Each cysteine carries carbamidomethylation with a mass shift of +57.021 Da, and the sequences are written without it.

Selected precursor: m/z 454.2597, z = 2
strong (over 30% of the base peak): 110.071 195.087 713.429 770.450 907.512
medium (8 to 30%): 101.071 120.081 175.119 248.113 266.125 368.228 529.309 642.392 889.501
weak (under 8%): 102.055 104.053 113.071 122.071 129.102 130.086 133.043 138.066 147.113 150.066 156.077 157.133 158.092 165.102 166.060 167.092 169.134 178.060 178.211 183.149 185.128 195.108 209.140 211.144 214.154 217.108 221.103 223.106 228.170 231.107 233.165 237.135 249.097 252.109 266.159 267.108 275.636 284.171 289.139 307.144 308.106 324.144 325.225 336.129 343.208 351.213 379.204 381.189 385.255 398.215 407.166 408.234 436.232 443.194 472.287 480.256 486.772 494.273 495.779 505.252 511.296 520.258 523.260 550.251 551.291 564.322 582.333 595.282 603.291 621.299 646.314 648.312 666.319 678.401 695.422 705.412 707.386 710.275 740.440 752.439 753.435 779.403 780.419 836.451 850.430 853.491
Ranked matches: {"HGALGSPLR": "high, 99%"}
Modified residues: none
Error: +1.4 ppm
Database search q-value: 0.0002
Neutral mass: 906.505 Da
Residues the ladder does not order: P7-L8
Matched peaks:
175.119	y1
385.255	y3
472.287	y4
529.309	y5
642.392	y6
713.429	y7
770.450	y8
195.087	b2
266.125	b3
379.204	b4
436.232	b5
523.260	b6
158.092	y1-NH3
368.228	y3-NH3
511.296	y5-H2O
695.422	y7-H2O
752.439	y8-H2O
248.113	b3-H2O
505.252	b6-H2O
167.092	a2
351.213	a4
408.234	a5
907.512	precursor
157.133	internal AL-CO
183.149	internal PL-CO
185.128	internal AL
211.144	internal PL
110.071	H immonium

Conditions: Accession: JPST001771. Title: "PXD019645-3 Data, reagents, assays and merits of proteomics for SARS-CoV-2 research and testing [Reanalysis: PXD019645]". Experimental condition: material: cells. Proteolysis: trypsin. Acquisition was done on Orbitrap Fusion Lumos.